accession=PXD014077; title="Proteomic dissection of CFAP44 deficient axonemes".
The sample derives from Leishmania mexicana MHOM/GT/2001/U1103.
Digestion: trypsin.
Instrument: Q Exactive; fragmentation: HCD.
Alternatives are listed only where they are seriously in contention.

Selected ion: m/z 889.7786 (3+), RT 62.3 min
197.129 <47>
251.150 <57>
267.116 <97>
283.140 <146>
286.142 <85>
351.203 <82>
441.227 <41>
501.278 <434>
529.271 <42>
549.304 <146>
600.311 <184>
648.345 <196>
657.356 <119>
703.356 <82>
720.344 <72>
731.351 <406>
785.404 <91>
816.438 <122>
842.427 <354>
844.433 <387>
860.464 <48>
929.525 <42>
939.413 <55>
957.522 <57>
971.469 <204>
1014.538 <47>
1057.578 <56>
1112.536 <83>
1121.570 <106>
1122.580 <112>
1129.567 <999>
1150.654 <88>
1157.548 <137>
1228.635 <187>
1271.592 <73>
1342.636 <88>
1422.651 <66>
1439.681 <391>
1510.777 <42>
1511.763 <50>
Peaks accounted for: int VP = 197.129 | int PAN = 283.140 | int LGD = 286.142 | y(5) = 501.278 | b(5) = 529.271 | b(6) = 600.311 | y(6) = 648.345 | a(7) = 703.356 | y(13) 2+ = 720.344 | b(7) = 731.351 | y(7) = 785.404 | a(8) = 816.438 | y(8) = 842.427 | b(8) = 844.433 | a(9) = 929.525 | b(9) = 957.522 | y(9) = 971.469 | b(10) = 1014.538 | b(11)-NH3 = 1112.536 | b(11) = 1129.567 | y(10) = 1157.548 | b(12) = 1228.635 | y(11) = 1271.592 | y(12) = 1342.636 | y(13)-NH3 = 1422.651 | y(13) = 1439.681 | b(15) = 1510.777
Interpretation: RTEAAAMILGDVPANWEGHFPSAAR [99%]
Mods: none | Chemical formula: C117H179N35O35S | Monoisotopic mass: 2666.3024 Da | Precursor error: +4.4 ppm | Intensity explained: 83% | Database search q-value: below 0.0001 | Protein's organism: Leishmania mexicana